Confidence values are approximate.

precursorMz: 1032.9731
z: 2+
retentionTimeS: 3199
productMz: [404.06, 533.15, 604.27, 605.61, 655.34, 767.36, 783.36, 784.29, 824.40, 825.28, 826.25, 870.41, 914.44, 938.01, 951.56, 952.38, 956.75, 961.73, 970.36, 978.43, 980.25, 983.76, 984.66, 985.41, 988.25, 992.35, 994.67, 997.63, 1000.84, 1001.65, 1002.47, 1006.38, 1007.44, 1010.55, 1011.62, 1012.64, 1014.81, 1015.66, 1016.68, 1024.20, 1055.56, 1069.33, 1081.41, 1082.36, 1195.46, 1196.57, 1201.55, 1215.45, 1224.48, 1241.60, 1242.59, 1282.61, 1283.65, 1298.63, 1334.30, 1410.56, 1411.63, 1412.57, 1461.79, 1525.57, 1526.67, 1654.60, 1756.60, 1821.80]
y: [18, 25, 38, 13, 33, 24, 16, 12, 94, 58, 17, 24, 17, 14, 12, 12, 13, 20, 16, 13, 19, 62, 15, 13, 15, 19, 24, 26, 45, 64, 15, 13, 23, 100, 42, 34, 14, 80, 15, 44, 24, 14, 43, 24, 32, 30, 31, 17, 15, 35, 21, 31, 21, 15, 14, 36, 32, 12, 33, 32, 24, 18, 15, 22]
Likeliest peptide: VPLTEDQSNAWGYAEC[Carbamidomethyl]PK (confidence 99%)
Precursor error: +2.8 ppm; Intensity explained: 62%; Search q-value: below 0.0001; From protein: Synaptopodin-2 (Synpo2, Q91YE8); Protein positions: 140-157; Stretches of unproven order: P2-T4, P17-K18
Annotated peaks:
mz,ion
1010.55,y8
824.40,y7
983.76,y17²⁺
825.28,y7 13C
1024.20,precursor-H2O²⁺
1081.41,y9
1011.62,y8 13C
604.27,y5
1410.56,y12
1241.60,b11
655.34,b6
1461.79,b13
1525.57,y13
1411.63,y12 13C
1195.46,y10
1282.61,y11
1196.57,y10 13C
533.15,y4
1082.36,y9 13C
767.36,y6
870.41,b8
1526.67,y13 13C
1055.56,b10
1821.80,b16
1242.59,b11 13C
1283.65,y11 13C
992.35,y8-H2O
404.06,y3
1654.60,y14
783.36,b7
1224.48,b11-NH3
1298.63,b12

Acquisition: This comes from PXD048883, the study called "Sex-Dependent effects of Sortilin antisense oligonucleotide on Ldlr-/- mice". Material from Mus musculus was analysed. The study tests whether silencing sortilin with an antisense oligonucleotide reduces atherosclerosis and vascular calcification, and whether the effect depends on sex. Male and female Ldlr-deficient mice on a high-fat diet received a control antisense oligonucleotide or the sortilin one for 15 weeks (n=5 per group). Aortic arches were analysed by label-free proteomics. Proteins were proteolysed with trypsin. Instrument: Orbitrap Fusion Lumos, CID. Expect fragment mass errors of up to 0.5 m/z.